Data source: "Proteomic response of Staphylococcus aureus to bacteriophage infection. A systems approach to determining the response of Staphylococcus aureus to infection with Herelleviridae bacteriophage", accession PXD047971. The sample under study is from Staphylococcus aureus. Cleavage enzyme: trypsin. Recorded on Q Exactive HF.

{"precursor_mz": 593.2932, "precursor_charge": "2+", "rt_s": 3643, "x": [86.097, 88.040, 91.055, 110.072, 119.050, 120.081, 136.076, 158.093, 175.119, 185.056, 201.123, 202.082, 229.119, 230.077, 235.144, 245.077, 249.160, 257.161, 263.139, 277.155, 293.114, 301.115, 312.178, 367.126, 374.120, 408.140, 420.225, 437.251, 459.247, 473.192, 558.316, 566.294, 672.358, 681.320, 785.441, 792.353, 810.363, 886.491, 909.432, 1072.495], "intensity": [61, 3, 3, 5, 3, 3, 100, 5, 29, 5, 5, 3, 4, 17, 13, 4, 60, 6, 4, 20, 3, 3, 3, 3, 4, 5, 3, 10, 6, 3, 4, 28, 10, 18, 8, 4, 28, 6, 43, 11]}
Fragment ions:
175.119 y1
437.251 y3
566.294 y4
681.320 y5
810.363 y6
909.432 y7
1072.495 y8
277.155 b2
158.093 y1-NH3
257.161 y2-NH3
420.225 y3-NH3
792.353 y6-H2O
249.160 a2
201.123 int. VE-CO
229.119 int. VE
235.144 int. YV-CO
245.077 int. ED
263.139 int. YV
293.114 int. EY
374.120 int. EDE
408.140 int. DEY
86.097 immonium L/I
88.040 immonium D
136.076 immonium Y
Top candidate: IYVEDEYVR
Conf.: 0.99
Alternative assignments: -
Share of listed intensity explained: 85%
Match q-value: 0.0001
Protein: Probable branched-chain-amino-acid aminotransferase (ilvE, P63512)
Location: 178-186
Measured neutral mass: 1184.572 Da
Order not fixed by the main ion series: Y7-V8